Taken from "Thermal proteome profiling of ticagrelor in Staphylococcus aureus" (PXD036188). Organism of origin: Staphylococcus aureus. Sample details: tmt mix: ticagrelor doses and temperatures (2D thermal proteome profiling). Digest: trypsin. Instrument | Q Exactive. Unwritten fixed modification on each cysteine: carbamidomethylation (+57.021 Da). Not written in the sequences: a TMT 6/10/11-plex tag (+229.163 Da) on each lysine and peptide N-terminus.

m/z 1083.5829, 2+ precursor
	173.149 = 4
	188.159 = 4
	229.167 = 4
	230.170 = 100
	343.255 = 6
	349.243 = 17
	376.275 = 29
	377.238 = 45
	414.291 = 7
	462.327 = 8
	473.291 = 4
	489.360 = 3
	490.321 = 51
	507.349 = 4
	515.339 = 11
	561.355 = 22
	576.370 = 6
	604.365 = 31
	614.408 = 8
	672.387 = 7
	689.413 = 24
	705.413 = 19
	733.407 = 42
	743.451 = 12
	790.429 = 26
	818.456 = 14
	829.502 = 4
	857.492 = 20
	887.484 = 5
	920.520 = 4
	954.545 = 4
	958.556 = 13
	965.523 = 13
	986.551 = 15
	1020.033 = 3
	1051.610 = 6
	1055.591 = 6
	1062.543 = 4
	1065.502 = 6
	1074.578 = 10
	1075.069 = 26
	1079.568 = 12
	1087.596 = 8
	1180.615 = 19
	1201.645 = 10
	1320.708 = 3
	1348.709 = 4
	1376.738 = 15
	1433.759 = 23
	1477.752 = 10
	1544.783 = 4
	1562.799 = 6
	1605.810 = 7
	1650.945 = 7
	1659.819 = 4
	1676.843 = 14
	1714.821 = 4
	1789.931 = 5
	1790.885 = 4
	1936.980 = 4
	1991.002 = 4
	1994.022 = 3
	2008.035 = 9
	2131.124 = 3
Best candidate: FLNEGPVTNFEQANK, confident
Molecular formula: C92[13C]8H154N22[15N]2O29
Precursor mass error: -0.5 ppm
Specificity: one end was not made by the enzyme
Stretches of unproven order: none
Identified fragments:
ion	m/z
whole tag	230.170
a1	349.243
y1	376.275
b1	377.238
a2	462.327
y2-NH3	473.291
b2	490.321
y3	561.355
a3	576.370
b3	604.365
y4-NH3	672.387
y4	689.413
a4	705.413
b4	733.407
b5	790.429
y5	818.456
b6	887.484
a7	958.556
y6	965.523
b7	986.551
y7-NH3	1062.543
parent-H2O++	1074.578
parent-NH3++	1075.069
y7	1079.568
b8	1087.596
y8	1180.615
b9	1201.645
a10	1320.708
b10	1348.709
y10	1376.738
y11	1433.759
b11	1477.752
y12-H2O	1544.783
y12	1562.799
b12	1605.810
b13-NH3	1659.819
b13	1676.843
y14	1789.931
b14	1790.885